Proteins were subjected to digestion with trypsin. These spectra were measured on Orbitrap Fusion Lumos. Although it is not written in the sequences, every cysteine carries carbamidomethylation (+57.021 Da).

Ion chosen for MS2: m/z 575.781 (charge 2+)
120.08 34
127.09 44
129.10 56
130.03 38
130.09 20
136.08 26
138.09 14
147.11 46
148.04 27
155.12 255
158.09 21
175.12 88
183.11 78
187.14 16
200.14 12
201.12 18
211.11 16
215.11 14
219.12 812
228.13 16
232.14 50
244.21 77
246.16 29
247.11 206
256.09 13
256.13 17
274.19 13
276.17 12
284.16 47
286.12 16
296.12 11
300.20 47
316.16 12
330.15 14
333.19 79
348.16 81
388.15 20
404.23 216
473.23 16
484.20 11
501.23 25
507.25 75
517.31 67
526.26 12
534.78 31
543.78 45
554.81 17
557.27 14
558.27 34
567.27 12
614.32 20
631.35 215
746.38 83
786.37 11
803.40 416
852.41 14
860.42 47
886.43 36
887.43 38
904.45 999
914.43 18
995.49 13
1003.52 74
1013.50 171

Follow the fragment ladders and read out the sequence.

For precursor m/z 575.781 and charge 2+: neutral mass 1149.547 Da.

We read the y series from the C-terminus, starting from water plus a proton (19.018):
y1 175.12: +156.10 = R
y2 232.14: +57.02 = G
y3 333.19: +101.05 = T
y4 404.23: +71.04 = A
y5 517.31: +113.08 = L/I
y6 631.35: +114.04 = N
y7 746.38: +115.03 = D
y8 803.40: +57.02 = G
y9 904.45: +101.05 = T
y10 1003.52: +99.07 = V
Intact peptide (MH+) less the final y ion: 147.03 = M(+15.99)

For the b series, read from the N-terminus and start from a proton (1.007):
b2 247.11: +246.10 = a gap that could be M(+15.99) + V
b3 348.16: +101.05 = T

The matched peptide reads M[Oxidation]VTGDNIATGR and has a calculated mass of 1149.545 Da. The steps do not tell L from I, so the letters chosen there are not shown by the ladders.

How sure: confident
Ions assigned: 904.45: y9, 219.12: a2, 803.40: y8, 404.23: y4, 631.35: y6, 247.11: b2, 175.12: y1, 746.38: y7, 348.16: b3, 333.19: y3, 183.11: b2-CH4SO, 1003.52: y10, 517.31: y5, 232.14: y2, 284.16: b3-CH4SO, 543.78: parent-CH4SO 2+, 887.43: y9-NH3, 886.43: y9-H2O, 158.09: y1-NH3, 388.15: internal TGDN, 614.32: y6-NH3, 201.12: internal VT, 228.13: internal NI, 215.11: y2-NH3, 330.15: b3-H2O, 200.14: internal NI-CO, 316.16: y3-NH3, 786.37: y8-NH3